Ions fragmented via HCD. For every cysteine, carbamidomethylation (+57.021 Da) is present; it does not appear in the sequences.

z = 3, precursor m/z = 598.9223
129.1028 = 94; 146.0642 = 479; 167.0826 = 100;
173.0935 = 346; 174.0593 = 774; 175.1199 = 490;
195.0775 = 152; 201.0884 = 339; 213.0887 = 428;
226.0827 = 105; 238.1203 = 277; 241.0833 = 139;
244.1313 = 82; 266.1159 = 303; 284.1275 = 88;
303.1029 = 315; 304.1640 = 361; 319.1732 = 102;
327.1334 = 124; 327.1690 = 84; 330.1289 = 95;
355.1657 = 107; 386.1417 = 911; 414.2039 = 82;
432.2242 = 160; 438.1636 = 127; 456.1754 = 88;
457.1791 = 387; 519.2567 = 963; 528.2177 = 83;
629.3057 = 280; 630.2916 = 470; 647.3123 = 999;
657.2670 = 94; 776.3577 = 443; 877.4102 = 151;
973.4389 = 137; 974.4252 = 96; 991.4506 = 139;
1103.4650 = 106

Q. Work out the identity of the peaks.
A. y1 +R (175.1199), y2 +E (304.1640), y3 +Q (432.2242), y4 +S (519.2567), y5 +Q (647.3123), y6 +E (776.3577), y7 +T (877.4102), y8 +N (991.4506), b1 +[Acetyl]-M (174.0593), b2 +E (303.1029), y5-H2O (629.3057), y5-NH3 (630.2916), y8-H2O (973.4389), y8-NH3 (974.4252), y9-NH3 (1103.4650), b3-H2O (386.1417), b4-H2O (457.1791), b5-H2O (528.2177), a1 (146.0642), internal-TA (173.0935), internal-AE (201.0884), internal-TAA (244.1313), internal-AEE (330.1289)

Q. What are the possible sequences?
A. [Acetyl]-METAAEENTEQSQER
Confidence: secure, 99%

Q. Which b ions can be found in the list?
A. b1 and b2.

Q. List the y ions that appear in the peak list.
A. y1, y2, y3, y4, y5, y6, y7 and y8.

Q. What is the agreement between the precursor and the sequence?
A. Calculation gives m/z 598.9197, hence an error of +4.3 ppm.